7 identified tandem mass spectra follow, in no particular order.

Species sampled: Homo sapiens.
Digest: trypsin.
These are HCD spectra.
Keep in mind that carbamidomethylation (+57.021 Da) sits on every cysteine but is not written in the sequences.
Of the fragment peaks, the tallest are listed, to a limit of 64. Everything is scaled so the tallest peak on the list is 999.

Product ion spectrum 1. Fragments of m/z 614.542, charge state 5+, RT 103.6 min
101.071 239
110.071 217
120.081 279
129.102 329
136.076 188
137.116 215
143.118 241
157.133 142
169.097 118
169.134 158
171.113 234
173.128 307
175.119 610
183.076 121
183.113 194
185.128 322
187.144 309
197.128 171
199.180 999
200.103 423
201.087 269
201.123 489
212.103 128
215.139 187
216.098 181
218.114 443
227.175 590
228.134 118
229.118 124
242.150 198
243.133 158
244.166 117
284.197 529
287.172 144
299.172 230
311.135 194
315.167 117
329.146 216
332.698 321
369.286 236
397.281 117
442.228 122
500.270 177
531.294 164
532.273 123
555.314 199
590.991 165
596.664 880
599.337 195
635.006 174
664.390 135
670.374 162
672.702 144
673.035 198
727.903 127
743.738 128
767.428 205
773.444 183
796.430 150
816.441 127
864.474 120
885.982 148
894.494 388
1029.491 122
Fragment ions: 101.071: Imm-Q; 110.071: Imm-H; 136.076: Imm-Y; 175.119: y(1); 199.180: a(2); 216.098: TGG internal; 227.175: b(2); 311.135: EAQ-H2O internal; 315.167: TGGV internal; 329.146: EAQ internal; 332.698: y(5)^2; 442.228: LEAQ internal; 531.294: y(13)^3; 555.314: b(5); 596.664: y(15)^3; 635.006: y(16)^3; 664.390: y(5); 672.702: y(17)^3; 673.035: y(17)^3 13C; 727.903: y(12)^2; 743.738: y(20)^3; 796.430: y(13)^2; 885.982: y(15)-NH3^2; 894.494: y(15)^2
Putative peptide: LLEAQIATGGVIDPVHSHRVPVDVAYRR
Conf.: fairly high, 90%
PTMs: none

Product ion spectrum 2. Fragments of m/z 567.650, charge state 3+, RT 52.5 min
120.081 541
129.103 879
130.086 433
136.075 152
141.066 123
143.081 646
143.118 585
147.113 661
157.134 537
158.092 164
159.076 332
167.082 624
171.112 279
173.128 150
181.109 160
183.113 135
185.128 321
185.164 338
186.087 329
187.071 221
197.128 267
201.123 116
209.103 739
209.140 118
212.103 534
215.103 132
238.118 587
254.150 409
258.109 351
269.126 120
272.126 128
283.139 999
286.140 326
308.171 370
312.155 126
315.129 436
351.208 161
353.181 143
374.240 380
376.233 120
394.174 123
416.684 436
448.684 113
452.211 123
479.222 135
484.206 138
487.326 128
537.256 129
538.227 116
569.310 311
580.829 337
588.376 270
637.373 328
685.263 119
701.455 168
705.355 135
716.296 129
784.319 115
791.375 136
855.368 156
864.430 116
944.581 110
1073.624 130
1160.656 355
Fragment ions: 129.103: y(1)-H2O; 130.086: y(1)-NH3; 143.081: b(1); 147.113: y(1); 258.109: b(2); 286.140: DGI internal; 315.129: b(3); 374.240: y(4); 487.326: y(5); 580.829: y(11)^2; 588.376: y(6); 637.373: y(12)^2; 701.455: y(7); 944.581: y(9); 1073.624: y(10); 1160.656: y(11)
Putative peptide: [Carbamyl]-VDGILSEDKLTIGGIK
Conf.: high, 99%
PTMs: carbamylation on the N-terminus; Protein match: Napsin-A (NAPSA, O96009)

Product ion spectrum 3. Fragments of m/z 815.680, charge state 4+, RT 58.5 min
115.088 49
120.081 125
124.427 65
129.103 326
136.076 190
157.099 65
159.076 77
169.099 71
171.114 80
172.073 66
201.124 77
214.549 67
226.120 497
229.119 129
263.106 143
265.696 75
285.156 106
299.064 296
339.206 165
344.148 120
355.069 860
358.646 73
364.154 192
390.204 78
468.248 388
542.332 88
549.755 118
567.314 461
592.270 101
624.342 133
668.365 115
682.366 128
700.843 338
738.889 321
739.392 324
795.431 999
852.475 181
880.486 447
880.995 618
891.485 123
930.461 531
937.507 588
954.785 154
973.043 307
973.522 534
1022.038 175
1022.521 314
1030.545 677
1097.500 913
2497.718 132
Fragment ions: 120.081: Imm-F; 129.103: a(2); 157.099: b(2); 285.156: NGI internal; 339.206: PQI internal; 344.148: DID internal; 364.154: TFD internal; 390.204: y(3); 468.248: PQIE internal; 567.314: PQIEV internal; 624.342: b(6); 668.365: PQIEVT internal; 738.889: y(14)^2; 739.392: y(14)^2 13C; 795.431: y(15)^2; 880.486: y(17)^2; 880.995: y(17)^2 13C; 891.485: y(8); 937.507: y(18)^2; 973.043: y(19)^2; 1022.038: y(20)-NH3^2; 1030.545: y(20)^2
Putative peptide: GVPQIEVTFDIDANGILNVSAVDKSTGKENK selected as M+1
Conf.: fairly high, 90%
PTMs: none; Protein match: Heat shock cognate 71 kDa protein (HSPA8, P11142)

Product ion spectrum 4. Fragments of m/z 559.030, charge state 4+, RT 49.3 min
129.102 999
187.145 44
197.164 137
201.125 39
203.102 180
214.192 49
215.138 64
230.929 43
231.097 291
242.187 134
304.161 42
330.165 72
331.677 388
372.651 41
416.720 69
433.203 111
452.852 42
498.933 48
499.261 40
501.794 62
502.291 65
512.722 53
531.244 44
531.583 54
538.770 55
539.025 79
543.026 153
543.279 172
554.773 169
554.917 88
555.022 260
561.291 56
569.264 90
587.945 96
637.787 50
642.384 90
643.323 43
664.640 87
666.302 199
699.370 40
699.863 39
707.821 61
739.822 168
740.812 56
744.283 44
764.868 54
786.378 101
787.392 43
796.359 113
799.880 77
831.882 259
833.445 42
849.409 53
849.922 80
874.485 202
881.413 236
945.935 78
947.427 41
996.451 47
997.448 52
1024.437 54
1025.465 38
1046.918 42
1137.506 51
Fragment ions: 187.145: IT-CO internal; 201.125: LS internal; 203.102: TE-CO internal; 214.192: a(2); 215.138: IT internal; 231.097: TE internal; 242.187: b(2); 304.161: y(2); 330.165: TEV internal; 331.677: y(5)^2; 433.203: y(3); 512.722: y(8)^2; 531.244: y(13)^3; 531.583: y(13)^3 13C; 543.026: prec-CH4SO^4; 543.279: y(4)-H2O; 554.773: prec-NH3^4; 554.917: y(14)^3; 555.022: prec-NH3^4 13C; 561.291: y(4); 569.264: y(9)^2; 587.945: y(15)^3; 637.787: y(10)^2; 642.384: b(6); 664.640: y(17)^3; 666.302: y(11)^2; 707.821: y(12)-CH4SO^2; 739.822: y(12)^2; 786.378: b(14)^2; 796.359: y(13)^2; 799.880: y(14)-CH4SO^2; 831.882: y(14)^2; 881.413: y(15)^2; 945.935: y(16)^2; 996.451: y(17)^2; 1024.437: y(8); 1137.506: y(9)
Putative peptide: KITEVALM[Oxidation]GHLSCDTKEER
Conf.: high, 99%
PTMs: oxidation on M8; Protein match: Apolipoprotein B-100 (APOB, P04114)

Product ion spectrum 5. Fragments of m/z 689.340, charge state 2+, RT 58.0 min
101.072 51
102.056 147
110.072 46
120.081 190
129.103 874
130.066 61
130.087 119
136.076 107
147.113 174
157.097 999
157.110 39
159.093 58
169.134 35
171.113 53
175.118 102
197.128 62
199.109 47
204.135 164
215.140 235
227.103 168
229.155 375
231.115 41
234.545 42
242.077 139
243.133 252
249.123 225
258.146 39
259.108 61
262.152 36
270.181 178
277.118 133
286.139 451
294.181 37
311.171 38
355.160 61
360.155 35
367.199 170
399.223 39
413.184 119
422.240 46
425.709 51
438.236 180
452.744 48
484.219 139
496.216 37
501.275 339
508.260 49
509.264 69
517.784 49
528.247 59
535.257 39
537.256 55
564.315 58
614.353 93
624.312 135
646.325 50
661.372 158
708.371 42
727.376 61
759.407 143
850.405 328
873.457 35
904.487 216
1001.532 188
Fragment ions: 102.056: Imm-E; 129.103: a(1); 130.087: y(1)-NH3; 136.076: Imm-Y; 147.113: y(1); 157.097: b(1); 159.093: Imm-W; 199.109: EP-CO internal; 204.135: y(2); 215.140: EI-CO internal; 227.103: EP internal; 243.133: EI internal; 258.146: a(2); 286.139: b(2); 367.199: y(3); 399.223: b(3); 413.184: PEW internal; 425.709: y(7)^2; 438.236: y(4); 484.219: PEWA internal; 624.312: y(5); 850.405: y(7)
Putative peptide: [Carbamyl]-LEIEPEWAYGK
Conf.: high, 99%
PTMs: carbamylation on the N-terminus; Protein match: Peptidyl-prolyl cis-trans isomerase FKBP3 (FKBP3, Q00688)

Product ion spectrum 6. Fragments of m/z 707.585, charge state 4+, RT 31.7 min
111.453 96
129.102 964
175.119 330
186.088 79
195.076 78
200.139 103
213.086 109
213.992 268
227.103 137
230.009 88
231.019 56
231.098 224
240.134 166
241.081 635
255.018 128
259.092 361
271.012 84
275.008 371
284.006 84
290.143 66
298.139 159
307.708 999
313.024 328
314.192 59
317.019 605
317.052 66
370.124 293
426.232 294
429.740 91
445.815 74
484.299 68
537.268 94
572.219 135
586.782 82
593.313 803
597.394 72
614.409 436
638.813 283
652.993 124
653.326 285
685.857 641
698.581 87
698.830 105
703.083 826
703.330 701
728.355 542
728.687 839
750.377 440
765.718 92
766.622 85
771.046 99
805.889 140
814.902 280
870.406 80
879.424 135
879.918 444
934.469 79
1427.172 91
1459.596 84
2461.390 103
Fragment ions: 175.119: y(1); 186.088: GQ internal; 200.139: AK internal; 227.103: PE internal; 231.098: a(2); 241.081: b(2)-H2O; 259.092: b(2); 298.139: PEA internal; 307.708: y(5)^2; 314.192: y(2)-NH3; 370.124: b(3)-H2O; 426.232: KPEA internal; 429.740: y(7)^2; 484.299: y(4)-NH3; 572.219: PTEED internal; 593.313: y(10)^2; 614.409: y(5); 652.993: y(17)^3; 653.326: y(17)^3 13C; 685.857: y(12)^2; 703.083: prec-H2O^4; 703.330: prec-NH3^4; 728.355: y(19)^3; 728.687: y(19)^3 13C; 750.377: y(13)^2; 771.046: y(20)^3; 805.889: y(14)-H2O^2; 814.902: y(14)^2; 870.406: y(15)-H2O^2; 879.424: y(15)^2; 934.469: y(16)-H2O^2
Putative peptide: EEEEKPEAKEEEGQPTEEDLGLRR
Conf.: high, 99%
PTMs: none; Protein match: Protein FAM170A (FAM170A, A1A519)

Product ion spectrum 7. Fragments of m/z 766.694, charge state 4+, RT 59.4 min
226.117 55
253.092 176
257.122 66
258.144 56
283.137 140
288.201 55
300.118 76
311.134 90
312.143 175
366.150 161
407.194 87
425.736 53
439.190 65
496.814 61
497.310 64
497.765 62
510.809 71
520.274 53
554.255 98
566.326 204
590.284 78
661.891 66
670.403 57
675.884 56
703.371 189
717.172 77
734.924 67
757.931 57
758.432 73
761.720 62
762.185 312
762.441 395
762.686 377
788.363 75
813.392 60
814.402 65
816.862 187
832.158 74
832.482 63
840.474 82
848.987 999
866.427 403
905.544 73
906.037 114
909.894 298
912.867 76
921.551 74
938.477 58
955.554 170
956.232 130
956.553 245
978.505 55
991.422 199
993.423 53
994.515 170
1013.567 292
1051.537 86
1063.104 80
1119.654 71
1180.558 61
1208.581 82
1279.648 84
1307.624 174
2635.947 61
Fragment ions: 257.122: GAQ internal; 258.144: y(2)-H2O; 311.134: b(4)-H2O; 407.194: y(3); 439.190: b(5)-H2O; 510.809: b(10)-H2O^2; 520.274: y(4); 566.326: y(14)^3; 675.884: b(13)-NH3^2; 762.185: prec-H2O^4; 762.441: prec-NH3^4; 762.686: prec-NH3^4 13C; 832.158: y(21)^3; 840.474: y(14)-NH3^2; 848.987: y(14)^2; 905.544: y(15)^2; 921.551: b(9)-H2O; 1013.567: y(17)^2; 1063.104: y(18)^2; 1119.654: y(19)^2
Putative peptide: EAGAQLKKLVDTLPQKPRESIIKLMEK
Conf.: fairly high, 90%
PTMs: none; Protein match: Uteroglobin (SCGB1A1, P11684)